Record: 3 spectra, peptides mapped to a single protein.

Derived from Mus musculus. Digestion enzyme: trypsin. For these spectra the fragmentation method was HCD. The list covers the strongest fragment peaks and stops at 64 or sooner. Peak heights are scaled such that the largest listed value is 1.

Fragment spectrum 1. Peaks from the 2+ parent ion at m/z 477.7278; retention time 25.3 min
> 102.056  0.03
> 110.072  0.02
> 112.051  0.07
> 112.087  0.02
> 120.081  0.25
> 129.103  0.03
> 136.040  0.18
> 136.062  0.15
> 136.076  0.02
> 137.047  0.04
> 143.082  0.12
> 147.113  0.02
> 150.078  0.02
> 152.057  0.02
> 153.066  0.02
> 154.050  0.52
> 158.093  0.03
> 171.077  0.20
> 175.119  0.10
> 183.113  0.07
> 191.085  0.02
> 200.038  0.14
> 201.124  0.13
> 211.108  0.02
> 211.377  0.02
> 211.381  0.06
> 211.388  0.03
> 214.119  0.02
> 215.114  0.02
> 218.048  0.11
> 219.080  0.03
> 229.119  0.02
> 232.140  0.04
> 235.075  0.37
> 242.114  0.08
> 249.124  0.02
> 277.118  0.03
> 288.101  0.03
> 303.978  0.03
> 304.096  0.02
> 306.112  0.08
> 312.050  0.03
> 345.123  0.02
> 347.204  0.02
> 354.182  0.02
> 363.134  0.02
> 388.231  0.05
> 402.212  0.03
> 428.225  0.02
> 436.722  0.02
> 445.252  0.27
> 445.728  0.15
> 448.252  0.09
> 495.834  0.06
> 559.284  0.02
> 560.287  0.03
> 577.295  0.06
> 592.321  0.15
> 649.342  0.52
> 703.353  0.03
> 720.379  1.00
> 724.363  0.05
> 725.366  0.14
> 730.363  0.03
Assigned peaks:
175.12 → y1
232.14 → y2
388.23 → y4
445.25 → y5
592.32 → y6
649.34 → y7
720.38 → y8
235.08 → b2
306.11 → b3
363.13 → b4
158.09 → y1-NH3
215.11 → y2-NH3
428.23 → y5-NH3
703.35 → y8-NH3
171.08 → b2-CH4SO
242.11 → b3-CH4SO
288.10 → b3-H2O
345.12 → b4-H2O
445.73 → precursor-CH4SO++
191.09 → int(M(+15.99)A-CO)
214.12 → int(GGV)
219.08 → int(M(+15.99)A)
112.09 → immonium R-NH3
120.08 → immonium F
Top candidate: SM(+15.99)AGFGGVGR (99%)

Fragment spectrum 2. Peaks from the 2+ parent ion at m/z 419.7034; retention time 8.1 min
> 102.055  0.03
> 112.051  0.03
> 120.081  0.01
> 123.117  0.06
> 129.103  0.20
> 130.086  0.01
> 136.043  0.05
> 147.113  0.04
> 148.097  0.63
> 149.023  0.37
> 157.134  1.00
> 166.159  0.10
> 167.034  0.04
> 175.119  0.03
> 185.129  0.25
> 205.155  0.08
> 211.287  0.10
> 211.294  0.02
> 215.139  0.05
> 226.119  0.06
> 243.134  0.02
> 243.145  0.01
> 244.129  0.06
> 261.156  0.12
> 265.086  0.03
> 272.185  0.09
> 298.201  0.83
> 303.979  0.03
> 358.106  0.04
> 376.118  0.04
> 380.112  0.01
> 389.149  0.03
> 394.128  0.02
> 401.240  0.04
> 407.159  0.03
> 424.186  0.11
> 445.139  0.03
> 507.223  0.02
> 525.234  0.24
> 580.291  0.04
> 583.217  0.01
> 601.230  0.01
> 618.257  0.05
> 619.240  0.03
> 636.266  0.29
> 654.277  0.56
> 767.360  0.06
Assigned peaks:
147.11 → y1
261.16 → y2
424.19 → y3
525.23 → y4
654.28 → y5
767.36 → y6
185.13 → b2
129.10 → y1-H2O
130.09 → y1-NH3
243.15 → y2-H2O
244.13 → y2-NH3
407.16 → y3-NH3
507.22 → y4-H2O
636.27 → y5-H2O
157.13 → a2
215.14 → int(LE-CO)
243.13 → int(LE)
265.09 → int(TM(+31.99))
376.12 → int(ETM(+31.99)-H2O)
394.13 → int(ETM(+31.99))
102.06 → immonium E
Top candidate: ALETM(+31.99)NK (90%)

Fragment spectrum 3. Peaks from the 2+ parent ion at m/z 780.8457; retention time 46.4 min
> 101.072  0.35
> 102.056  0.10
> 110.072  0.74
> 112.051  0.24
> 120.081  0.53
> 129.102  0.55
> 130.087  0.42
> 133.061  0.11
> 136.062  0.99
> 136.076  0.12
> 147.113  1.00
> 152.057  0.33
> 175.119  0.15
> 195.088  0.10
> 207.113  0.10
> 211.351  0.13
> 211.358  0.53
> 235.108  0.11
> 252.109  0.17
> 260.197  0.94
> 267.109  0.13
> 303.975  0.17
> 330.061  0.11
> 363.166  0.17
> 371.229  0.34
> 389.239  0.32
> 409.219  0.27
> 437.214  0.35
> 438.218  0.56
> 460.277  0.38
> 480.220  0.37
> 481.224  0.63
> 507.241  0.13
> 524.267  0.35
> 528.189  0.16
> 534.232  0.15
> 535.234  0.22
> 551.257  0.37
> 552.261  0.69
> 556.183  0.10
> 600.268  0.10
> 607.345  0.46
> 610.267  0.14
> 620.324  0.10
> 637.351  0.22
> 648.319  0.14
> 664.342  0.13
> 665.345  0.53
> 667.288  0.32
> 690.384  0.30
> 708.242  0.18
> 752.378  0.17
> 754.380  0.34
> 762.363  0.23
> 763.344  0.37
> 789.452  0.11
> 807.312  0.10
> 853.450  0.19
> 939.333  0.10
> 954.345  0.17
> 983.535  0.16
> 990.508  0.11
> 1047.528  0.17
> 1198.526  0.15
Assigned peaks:
147.11 → y1
260.20 → y2
389.24 → y3
460.28 → y4
607.35 → y5
754.38 → y6
853.45 → y7
990.51 → y8
1047.53 → y9
524.27 → y9++
1198.53 → y10
235.11 → b2
363.17 → b3
708.24 → b6
807.31 → b7
954.35 → b8
129.10 → y1-H2O
130.09 → y1-NH3
371.23 → y3-H2O
690.38 → y6-CH4SO
789.45 → y7-CH4SO
983.54 → y9-CH4SO
207.11 → a2
101.07 → immonium Q
102.06 → immonium E
110.07 → immonium H
120.08 → immonium F
Top candidate: FSQC(+47.98)GHVM(+15.99)FAEIK (90%)

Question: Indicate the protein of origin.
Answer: Myelin expression factor 2 (Myef2, Q8C854).

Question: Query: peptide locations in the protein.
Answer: ALETMNK (148-154), SMAGFGGVGR (382-391), FSQCGHVMFAEIK (534-546).

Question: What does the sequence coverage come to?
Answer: Covered residues: 30/591 (5%).